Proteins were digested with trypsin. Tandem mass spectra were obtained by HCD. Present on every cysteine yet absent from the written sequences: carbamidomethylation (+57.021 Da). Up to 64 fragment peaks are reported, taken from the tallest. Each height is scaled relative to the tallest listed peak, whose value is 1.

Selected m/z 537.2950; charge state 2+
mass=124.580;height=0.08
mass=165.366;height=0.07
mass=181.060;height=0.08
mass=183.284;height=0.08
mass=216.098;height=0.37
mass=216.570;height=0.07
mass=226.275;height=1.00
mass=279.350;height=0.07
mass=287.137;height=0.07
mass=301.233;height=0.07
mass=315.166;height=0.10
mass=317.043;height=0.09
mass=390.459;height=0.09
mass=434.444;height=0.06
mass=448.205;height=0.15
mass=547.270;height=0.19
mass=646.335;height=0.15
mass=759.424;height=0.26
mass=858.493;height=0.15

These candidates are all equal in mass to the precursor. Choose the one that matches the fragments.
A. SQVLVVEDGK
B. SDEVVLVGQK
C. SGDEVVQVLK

Answer: A
Matches among the b and y ions: 7 for A, 0 for B and 0 for C.

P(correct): 99%
Assignments: 216.10 b2 | 315.17 b3 | 448.21 y4 | 547.27 y5 | 646.34 y6 | 759.42 y7 | 858.49 y8